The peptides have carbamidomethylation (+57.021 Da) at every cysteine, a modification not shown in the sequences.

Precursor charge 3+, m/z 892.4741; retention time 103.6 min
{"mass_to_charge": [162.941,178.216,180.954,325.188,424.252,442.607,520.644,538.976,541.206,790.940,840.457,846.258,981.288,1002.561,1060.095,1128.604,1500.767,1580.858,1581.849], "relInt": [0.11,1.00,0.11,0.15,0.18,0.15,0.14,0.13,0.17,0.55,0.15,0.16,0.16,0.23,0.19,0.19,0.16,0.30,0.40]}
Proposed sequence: (-17.03)-QLSSCLPNIVPK(+114.04)LTEVLTDSHVK
Confidence: weak
Measured neutral mass: 2674.400 Da
Labelled peaks: 790.940 y(13)^2, 1581.849 y(13) M+1, 1580.858 y(13), 1002.561 y(17)^2, 1128.604 y(10), 541.206 b(5)-18, 840.457 y(14)^2, 325.188 int. LPN

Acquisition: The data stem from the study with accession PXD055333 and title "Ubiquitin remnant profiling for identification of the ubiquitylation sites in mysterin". Organism(s): Homo sapiens. The study maps ubiquitylation sites in the ubiquitin ligase mysterin by ubiquitin remnant (K-ε-GG) profiling. HEK293T cells transiently expressed FLAG-tagged wild-type mysterin or its RING finger, RZ finger, ATPase, or combined mutants, or an empty mock control, each in duplicate. Proteolysis was carried out with trypsin. Measured on Orbitrap Fusion Lumos (HCD).